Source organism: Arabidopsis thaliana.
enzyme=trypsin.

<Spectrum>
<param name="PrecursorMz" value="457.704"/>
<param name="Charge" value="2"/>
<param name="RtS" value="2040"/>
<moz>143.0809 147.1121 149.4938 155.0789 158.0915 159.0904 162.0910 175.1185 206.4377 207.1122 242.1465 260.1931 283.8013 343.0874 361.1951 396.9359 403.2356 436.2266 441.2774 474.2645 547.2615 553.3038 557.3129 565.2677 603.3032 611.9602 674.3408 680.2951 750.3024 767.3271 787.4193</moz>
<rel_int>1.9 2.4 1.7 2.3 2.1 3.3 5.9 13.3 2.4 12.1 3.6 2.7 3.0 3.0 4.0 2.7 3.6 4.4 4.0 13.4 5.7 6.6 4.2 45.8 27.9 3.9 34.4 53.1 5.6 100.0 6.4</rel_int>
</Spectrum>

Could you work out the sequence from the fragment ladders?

The neutral mass of the precursor (m/z 457.704, 2+) is 913.393 Da.

From a start of water plus a proton (19.018), the y ions read from the C-terminal end:
y1 175.1185: +156.1007 = R
y3 436.2266: +261.1081 = perhaps F + N (order unknown)
y4 565.2677: +129.0411 = E
y5 680.2951: +115.0274 = D
y6 767.3271: +87.0320 = S
MH+ - last y ion: 147.07 = F

Putting the steps together: FSDE<gap 261.1081>R. This is not a full sequence.

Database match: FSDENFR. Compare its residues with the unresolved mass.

Gap 261.1081 -> NF (261.111)
The whole peptide comes to 913.393 Da, against 913.393 measured.

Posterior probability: 99%
What each peak is: y1-NH3 = 158.0915, y1 = 175.1185, a2 = 207.1122, y3 = 436.2266, y4-H2O = 547.2615, y4 = 565.2677, y5 = 680.2951, y6-NH3 = 750.3024, y6 = 767.3271